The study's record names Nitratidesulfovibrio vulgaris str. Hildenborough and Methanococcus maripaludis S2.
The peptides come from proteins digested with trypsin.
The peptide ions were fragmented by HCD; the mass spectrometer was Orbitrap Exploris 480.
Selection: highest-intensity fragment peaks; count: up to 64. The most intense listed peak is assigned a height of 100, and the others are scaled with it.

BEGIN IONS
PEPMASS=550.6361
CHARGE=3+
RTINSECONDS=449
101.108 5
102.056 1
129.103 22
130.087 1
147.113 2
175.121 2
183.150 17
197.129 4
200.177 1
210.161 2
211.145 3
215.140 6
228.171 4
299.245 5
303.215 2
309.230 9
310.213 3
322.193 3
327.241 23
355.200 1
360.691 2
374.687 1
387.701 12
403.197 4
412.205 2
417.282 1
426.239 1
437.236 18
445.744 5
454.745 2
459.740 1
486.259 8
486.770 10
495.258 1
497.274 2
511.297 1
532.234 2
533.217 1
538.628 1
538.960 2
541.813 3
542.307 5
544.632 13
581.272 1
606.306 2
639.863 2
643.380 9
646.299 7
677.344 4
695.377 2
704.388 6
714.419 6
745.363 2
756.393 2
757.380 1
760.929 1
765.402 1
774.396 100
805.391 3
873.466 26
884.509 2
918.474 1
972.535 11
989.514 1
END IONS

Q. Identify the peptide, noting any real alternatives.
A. EIEKEHGIAPEKAAK - secure, 99%

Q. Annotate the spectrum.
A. y1 147.11 | y4 417.28 | y6 643.38 | y6(2+) 322.19 | y7 714.42 | y9 884.51 | y10(2+) 511.30 | y12(2+) 639.86 | y13(2+) 704.39 | y14(2+) 760.93 | b7(2+) 412.21 | y1-H2O 129.10 | y1-NH3 130.09 | y13-H2O(2+) 695.38 | b6-H2O(2+) 374.69 | b7-H2O 805.39 | b7-H2O(2+) 403.20 | b8-H2O 918.47 | b8-H2O(2+) 459.74 | b9-H2O 989.51 | b9-H2O(2+) 495.26 | a1 102.06 | a2 215.14 | prec-H2O(3+) 544.63 | immonium K 101.11
Probably mixed in: KVVPAGMDRK/2 at m/z 550.82, with b2 228.17 | y2 303.22 | b3 327.24 | y5 606.31 | y6 677.34 | y7 774.40 | y8 873.47 | y9 972.54